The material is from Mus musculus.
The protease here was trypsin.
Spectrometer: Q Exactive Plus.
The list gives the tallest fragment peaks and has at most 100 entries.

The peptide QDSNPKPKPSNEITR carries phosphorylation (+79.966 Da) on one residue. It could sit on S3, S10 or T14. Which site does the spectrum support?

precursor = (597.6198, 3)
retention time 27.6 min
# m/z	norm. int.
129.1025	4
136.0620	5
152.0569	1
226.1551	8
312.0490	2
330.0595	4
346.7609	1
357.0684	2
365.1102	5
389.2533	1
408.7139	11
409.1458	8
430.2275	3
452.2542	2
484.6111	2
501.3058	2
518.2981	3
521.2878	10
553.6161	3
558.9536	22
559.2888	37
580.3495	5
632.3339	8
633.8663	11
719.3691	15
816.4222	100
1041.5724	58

Localized to S3: QDS(+79.97)NPKPKPSNEITR. The assignment to S3 agrees with y6+ at 719.3691, y7+ at 816.4222 and y9+ at 1041.5724, while the assignment to S10 does not. Compatible with y6+ at 719.3691, y7+ at 816.4222 and y9+ at 1041.5724: S3. Not compatible: T14.

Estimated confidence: high, 99%
Peak assignments:
- y7+, 816.4222
- y9+, 1041.5724
- y6+, 719.3691
- y11++, 633.8663
- y7++, 408.7139
- y9++, 521.2878
- internal PK, 226.1551
- y5+, 632.3339
- y4+, 518.2981
- y3+, 389.2533